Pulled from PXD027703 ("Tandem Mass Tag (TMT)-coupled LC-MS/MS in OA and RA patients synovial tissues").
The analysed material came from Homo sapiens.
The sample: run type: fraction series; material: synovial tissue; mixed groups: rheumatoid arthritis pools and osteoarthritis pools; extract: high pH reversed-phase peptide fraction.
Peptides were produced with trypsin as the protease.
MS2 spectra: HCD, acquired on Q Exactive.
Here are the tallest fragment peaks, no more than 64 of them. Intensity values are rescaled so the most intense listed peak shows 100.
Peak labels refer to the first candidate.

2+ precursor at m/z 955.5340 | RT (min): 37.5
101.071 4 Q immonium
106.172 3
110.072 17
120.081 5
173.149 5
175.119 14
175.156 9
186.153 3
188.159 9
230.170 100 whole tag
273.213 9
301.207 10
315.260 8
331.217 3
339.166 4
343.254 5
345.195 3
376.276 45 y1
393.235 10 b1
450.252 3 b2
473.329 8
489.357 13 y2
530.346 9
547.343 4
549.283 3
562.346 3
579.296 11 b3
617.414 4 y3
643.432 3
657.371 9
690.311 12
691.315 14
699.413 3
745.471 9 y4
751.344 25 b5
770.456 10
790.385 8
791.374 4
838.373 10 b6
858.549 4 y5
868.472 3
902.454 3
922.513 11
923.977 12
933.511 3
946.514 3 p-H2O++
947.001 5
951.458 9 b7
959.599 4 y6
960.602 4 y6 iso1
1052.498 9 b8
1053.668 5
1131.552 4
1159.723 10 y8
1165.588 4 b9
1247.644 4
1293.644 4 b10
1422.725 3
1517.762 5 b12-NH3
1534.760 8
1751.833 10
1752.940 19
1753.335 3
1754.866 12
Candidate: (tmt)-YGEGDSLTLQQLK(tmt)
Confidence: 99%
Other contenders: none close
Mods: a TMT 6/10/11-plex tag on the N-terminus and a TMT 6/10/11-plex tag on K13; Molecular formula: C79[13C]8H142N18[15N]2O27; Matched intensity: 49%; Backbone bonds with an ion: 11 of 12; Species: Homo sapiens; Observed mass: 1909.053 Da; Residues whose order the peaks leave open: G4-D5